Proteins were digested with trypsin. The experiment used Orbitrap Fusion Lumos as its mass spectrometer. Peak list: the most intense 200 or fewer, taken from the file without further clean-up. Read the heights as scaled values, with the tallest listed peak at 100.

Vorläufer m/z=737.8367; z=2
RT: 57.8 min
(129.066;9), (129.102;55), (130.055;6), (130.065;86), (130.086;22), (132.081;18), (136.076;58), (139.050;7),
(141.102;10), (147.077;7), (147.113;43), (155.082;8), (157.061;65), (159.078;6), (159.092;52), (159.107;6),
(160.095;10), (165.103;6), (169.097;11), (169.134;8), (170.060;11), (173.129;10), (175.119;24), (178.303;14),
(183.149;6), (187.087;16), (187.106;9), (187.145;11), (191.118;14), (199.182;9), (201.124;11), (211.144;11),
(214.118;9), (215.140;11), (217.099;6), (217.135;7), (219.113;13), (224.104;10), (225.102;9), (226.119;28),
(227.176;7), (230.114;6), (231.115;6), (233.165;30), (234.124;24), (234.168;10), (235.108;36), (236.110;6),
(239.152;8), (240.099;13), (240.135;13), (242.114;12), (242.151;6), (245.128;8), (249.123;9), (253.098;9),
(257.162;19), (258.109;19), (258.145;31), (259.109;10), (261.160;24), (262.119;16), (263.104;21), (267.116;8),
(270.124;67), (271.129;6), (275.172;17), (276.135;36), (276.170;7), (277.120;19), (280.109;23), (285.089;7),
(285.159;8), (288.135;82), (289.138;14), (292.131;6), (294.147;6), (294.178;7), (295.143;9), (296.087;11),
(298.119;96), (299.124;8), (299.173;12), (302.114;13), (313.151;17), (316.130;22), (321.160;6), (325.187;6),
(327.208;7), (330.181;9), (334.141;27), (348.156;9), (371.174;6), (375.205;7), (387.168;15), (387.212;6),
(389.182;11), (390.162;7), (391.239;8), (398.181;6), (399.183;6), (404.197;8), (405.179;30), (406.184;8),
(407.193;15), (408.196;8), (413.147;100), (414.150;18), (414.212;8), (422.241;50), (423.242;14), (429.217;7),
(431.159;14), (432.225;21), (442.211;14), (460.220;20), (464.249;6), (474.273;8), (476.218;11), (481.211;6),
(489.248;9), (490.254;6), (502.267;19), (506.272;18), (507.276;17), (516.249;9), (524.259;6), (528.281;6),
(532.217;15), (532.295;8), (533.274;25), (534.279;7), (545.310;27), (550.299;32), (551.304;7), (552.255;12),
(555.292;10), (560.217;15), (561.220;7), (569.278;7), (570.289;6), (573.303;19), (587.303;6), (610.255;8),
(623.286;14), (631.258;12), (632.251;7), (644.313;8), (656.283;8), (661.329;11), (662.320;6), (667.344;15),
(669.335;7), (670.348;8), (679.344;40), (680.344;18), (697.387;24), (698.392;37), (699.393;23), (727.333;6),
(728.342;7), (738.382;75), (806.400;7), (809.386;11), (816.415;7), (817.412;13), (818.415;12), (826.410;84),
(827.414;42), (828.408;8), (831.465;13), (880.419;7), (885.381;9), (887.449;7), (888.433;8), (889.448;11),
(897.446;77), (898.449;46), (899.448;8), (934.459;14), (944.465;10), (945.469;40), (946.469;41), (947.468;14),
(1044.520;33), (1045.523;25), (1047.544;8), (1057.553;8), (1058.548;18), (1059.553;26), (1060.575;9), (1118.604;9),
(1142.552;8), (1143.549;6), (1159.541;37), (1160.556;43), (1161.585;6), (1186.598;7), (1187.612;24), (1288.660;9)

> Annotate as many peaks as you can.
{"147.11": "y1 +K", "275.17": "y2 +Q", "422.24": "y3 +F", "550.30": "y4 +Q", "679.34": "y5 +E", "826.41": "y6 +F", "897.45": "y7 +A", "1044.52": "y8 +F", "1159.54": "y9 +D", "316.13": "b2 +EW", "431.16": "b3 +D", "129.10": "y1-H2O", "130.09": "y1-NH3", "257.16": "y2-H2O", "258.15": "y2-NH3", "533.27": "y4-NH3", "661.33": "y5-H2O", "662.32": "y5-NH3", "809.39": "y6-NH3", "880.42": "y7-NH3", "298.12": "b2-H2O", "413.15": "b3-H2O", "560.22": "b4-H2O", "631.26": "b5-H2O", "288.14": "a2", "334.14": "internal DFA", "348.16": "internal AFE", "387.17": "internal FEQ-H2O", "404.20": "internal QFQ", "405.18": "internal FEQ", "476.22": "internal AFEQ", "481.21": "internal DFAF", "159.09": "Imm-W", "160.10": "Imm-W isotope", "289.14": "a2 isotope", "299.12": "b2-H2O isotope", "406.18": "internal FEQ isotope", "414.15": "b3-H2O isotope", "423.24": "y3 isotope", "534.28": "y4-NH3 isotope", "551.30": "y4 isotope", "561.22": "b4-H2O isotope", "680.34": "y5 isotope", "827.41": "y6 isotope", "898.45": "y7 isotope", "899.45": "y7 2nd isotope", "1045.52": "y8 isotope"}

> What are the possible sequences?
1. EWDFAFEQFQK, very high, 99%

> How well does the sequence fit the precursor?
The deviation from the calculated m/z of 737.8355 is +1.6 ppm.

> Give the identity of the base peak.
The peak at m/z 413.147 is b3-H2O: the first 3 residues (EWD), charge 1+ after loss of water.